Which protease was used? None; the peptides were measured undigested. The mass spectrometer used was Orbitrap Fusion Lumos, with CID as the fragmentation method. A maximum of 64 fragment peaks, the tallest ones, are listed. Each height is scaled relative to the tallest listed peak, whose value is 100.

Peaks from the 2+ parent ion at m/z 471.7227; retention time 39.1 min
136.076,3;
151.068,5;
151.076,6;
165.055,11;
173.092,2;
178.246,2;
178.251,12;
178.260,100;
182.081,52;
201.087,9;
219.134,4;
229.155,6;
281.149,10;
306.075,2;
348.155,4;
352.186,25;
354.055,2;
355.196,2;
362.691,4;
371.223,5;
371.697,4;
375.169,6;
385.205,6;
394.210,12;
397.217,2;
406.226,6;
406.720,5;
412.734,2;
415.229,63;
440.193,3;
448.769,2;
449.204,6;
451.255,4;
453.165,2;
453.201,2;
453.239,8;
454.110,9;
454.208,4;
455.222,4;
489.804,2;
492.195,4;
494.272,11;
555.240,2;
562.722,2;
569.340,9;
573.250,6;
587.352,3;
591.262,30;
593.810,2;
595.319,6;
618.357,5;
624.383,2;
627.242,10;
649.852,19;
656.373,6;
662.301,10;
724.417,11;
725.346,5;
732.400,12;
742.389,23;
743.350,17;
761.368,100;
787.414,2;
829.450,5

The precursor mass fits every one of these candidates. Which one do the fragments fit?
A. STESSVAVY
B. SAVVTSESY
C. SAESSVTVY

A, sequence STESSVAVY.

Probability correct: 0.99
Assignments:
immonium Y	136.076
y1	182.081
y2	281.149
y3	352.186
y4	451.255
b5	492.195
b6-H2O	573.250
b6	591.262
b7	662.301
b8-H2O	743.350
b8	761.368